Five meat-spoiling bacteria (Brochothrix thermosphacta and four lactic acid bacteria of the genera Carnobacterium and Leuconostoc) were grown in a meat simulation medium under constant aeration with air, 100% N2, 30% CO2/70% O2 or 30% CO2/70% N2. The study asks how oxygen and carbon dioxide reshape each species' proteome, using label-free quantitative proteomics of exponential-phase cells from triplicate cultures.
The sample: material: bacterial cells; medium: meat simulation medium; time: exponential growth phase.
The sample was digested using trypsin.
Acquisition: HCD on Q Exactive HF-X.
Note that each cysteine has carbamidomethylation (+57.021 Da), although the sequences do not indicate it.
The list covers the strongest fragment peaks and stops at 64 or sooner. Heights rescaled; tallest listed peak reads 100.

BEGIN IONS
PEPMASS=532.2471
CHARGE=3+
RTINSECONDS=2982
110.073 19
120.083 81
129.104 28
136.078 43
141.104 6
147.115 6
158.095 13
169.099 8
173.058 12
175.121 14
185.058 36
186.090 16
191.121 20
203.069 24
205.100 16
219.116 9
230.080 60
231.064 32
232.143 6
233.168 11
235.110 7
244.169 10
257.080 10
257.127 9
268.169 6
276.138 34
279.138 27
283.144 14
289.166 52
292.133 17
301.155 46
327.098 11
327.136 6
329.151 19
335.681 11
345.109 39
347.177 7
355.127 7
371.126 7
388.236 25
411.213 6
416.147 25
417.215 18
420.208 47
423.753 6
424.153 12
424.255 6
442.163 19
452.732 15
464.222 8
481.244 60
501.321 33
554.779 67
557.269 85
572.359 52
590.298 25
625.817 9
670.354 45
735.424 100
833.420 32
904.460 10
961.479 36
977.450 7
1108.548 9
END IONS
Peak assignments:
175.121  y1
232.143  y2
289.166  y3
420.208  y4
557.269  y5
279.138  y5²⁺
670.354  y6
335.681  y6²⁺
833.420  y7
417.215  y7²⁺
904.460  y8
452.732  y8²⁺
961.479  y9
481.244  y9²⁺
1108.548  y10
554.779  y10²⁺
590.298  y11²⁺
625.817  y12²⁺
231.064  b2
345.109  b3
416.147  b4
158.095  y1-NH3
327.098  b3-H2O
203.069  a2
186.090  internal NA
191.121  internal AF-CO
205.100  internal FG
219.116  internal AF
230.080  internal DN
235.110  internal AY
257.127  internal NAA
276.138  internal AFG
292.133  internal GAY
347.177  internal AAFG
110.073  imm H
120.083  imm F
136.078  imm Y
First choice: DDNAAFGAYLHMGGR, probability 0.99
Elemental formula: C68H99N21O22S
Calculated mass: 1593.6994 Da
Source protein: Elongation factor Ts (tsf, A0A2R8A0E4)
Location: 147-161
Species: Carnobacterium divergens
Precursor neutral mass: 1593.719 Da
Residues whose order the peaks leave open: none